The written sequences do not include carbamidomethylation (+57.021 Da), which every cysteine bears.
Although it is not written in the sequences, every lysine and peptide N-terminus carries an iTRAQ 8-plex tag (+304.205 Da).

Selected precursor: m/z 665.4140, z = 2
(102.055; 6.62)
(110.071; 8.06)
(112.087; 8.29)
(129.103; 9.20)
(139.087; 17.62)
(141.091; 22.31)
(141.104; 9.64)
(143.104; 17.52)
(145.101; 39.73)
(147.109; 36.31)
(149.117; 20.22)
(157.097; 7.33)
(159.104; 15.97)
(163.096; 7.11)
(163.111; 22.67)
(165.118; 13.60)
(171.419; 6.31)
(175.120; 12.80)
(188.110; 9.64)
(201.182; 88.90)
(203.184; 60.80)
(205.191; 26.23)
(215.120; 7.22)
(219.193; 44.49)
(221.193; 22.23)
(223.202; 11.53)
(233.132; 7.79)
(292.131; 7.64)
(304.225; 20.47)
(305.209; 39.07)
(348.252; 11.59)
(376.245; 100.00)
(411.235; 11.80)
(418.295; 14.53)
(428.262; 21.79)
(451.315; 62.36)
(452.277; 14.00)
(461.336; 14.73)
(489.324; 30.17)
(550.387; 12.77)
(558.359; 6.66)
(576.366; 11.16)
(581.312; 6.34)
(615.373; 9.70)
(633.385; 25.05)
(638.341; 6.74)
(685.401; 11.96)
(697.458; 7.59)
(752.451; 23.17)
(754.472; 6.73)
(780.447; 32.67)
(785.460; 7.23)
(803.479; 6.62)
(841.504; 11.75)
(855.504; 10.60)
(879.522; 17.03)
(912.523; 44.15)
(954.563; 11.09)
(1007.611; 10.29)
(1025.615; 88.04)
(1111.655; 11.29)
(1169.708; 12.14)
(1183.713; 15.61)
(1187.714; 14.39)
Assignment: ALSGFVK
ID confidence: high, 90%
Modified residues: only the fixed ones; Molecular formula: C48[13C]14H104N14[15N]2O15; Monoisotopic mass: 1328.8277 Da; Error: -10.7 ppm; Measured neutral mass: 1328.813 Da; Residues the ladder does not order: none
Fragment assignments: {"305.209": "tag ion", "348.252": "a1", "376.245": "b1", "451.315": "y1", "461.336": "a2", "489.324": "b2", "550.387": "y2", "558.359": "b3-H2O", "576.366": "b3", "615.373": "b4-H2O", "633.385": "b4", "697.458": "y3", "754.472": "y4", "780.447": "b5", "841.504": "y5", "879.522": "b6"}

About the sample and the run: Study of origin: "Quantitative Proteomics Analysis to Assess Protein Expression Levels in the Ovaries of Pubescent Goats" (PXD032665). The sample derives from Capra hircus. Digestion of the proteins employed trypsin. Spectra from Q Exactive HF.